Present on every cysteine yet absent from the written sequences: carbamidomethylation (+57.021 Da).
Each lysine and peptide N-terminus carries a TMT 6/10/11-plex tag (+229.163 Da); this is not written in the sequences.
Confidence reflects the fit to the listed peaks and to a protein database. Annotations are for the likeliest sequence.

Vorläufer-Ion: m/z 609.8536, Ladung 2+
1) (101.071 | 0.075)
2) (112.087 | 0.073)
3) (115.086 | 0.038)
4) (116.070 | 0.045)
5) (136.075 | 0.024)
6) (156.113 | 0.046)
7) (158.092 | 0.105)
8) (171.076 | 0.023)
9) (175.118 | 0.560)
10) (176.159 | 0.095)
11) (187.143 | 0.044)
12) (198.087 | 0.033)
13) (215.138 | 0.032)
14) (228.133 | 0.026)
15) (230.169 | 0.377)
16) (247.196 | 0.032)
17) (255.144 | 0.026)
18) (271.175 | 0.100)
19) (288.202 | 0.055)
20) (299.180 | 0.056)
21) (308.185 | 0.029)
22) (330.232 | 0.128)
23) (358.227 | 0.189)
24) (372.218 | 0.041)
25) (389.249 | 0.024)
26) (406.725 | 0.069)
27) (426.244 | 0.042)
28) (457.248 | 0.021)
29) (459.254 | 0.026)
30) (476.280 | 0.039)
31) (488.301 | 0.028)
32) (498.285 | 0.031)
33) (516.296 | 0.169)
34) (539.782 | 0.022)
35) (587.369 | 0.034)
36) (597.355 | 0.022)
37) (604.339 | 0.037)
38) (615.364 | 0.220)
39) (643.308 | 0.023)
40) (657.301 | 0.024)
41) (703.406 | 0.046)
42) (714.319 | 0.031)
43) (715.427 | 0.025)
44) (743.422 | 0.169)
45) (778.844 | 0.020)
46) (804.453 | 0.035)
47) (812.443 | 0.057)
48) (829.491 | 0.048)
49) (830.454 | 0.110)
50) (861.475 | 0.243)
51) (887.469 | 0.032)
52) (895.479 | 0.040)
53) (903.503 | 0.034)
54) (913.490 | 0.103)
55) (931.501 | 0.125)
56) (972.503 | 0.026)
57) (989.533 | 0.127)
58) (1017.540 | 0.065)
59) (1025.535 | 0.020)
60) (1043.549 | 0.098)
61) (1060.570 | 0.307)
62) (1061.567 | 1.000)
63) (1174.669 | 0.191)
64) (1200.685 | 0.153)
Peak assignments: 101.07 [imm. Q] | 112.09 [imm. R-NH3] | 158.09 [y1-NH3] | 175.12 [y1] | 187.14 [int(TL-CO)] | 215.14 [int(TL)] | 228.13 [int(VQ)] | 230.17 [whole tag] | 271.18 [y2-NH3] | 288.20 [y2] | 330.23 [a1] | 358.23 [b1] | 372.22 [y3-NH3] | 389.25 [y3] | 459.25 [y4-NH3] | 476.28 [y4] | 488.30 [a3] | 498.29 [b3-H2O] | 516.30 [b3] | 587.37 [a4] | 597.36 [b4-H2O] | 604.34 [y5] | 615.36 [b4] | 703.41 [y6] | 715.43 [a5] | 743.42 [b5] | 804.45 [y7] | 812.44 [b6-H2O] | 830.45 [b6] | 861.48 [y8] | 903.50 [a7] | 913.49 [b7-H2O] | 931.50 [b7]
Ranked matches:
1) QGTVQSTLR	confident, 99%
Formula: C48[13C]4H92N15[15N]O17
Theoretical neutral mass: 1217.6931 Da
Precursor mass error: -0.4 ppm
Backbone bonds with an ion: 8 of 8
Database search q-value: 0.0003
From protein: Nostrin (NEMVEDRAFT_v1g163904, A7RXM7)
Position in protein: 396-404
Species: Nematostella vectensis
Precursor neutral mass: 1217.693 Da
Residues whose order the peaks leave open: none

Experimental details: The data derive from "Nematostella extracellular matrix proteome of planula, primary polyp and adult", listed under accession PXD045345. The sample comes from Nematostella vectensis. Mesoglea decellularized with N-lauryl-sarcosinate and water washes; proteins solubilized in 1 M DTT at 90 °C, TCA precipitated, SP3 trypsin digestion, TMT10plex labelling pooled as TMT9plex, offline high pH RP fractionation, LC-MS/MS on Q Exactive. Conditions of this sample: material: decellularized mesoglea (extracellular matrix). Digested with trypsin. The data come from Q Exactive.